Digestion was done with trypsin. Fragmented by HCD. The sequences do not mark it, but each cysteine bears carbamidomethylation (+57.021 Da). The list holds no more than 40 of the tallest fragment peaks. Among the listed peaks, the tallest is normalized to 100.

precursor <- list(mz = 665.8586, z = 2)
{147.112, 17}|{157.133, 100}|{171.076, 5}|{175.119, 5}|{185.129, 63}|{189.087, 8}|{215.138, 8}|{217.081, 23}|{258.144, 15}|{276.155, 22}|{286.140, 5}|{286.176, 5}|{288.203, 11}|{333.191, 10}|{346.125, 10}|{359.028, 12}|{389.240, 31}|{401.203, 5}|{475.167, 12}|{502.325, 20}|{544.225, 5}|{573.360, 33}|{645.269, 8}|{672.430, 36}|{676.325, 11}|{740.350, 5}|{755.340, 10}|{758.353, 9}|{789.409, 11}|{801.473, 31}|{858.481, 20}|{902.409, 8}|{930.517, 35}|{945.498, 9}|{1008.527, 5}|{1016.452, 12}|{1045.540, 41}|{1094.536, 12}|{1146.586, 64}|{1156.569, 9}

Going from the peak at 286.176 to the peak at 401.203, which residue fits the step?
For a gap of 115.027, the match is aspartate (D), with residue mass 115.027.

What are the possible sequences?
ALTDEEVALLEK, 0.99

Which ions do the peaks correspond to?
mz,ion
157.133,a2
1146.586,y10
185.129,b2
1045.540,y9
672.430,y6
930.517,y8
573.360,y5
389.240,y3
801.473,y7
217.081,internal TD
276.155,y2
502.325,y4
147.112,y1
258.144,y2-H2O
475.167,internal TDEE
346.125,internal TDE
758.353,b7
189.087,internal TD-CO
215.138,internal LT
401.203,b4
740.350,b7-H2O
286.176,b3

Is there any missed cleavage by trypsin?
No, none.

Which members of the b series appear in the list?
b2, b3, b4 and b7.

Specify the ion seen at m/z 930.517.
You are looking at y8 at m/z 930.517, which corresponds to the last 8 residues (EEVALLEK), charge 1+.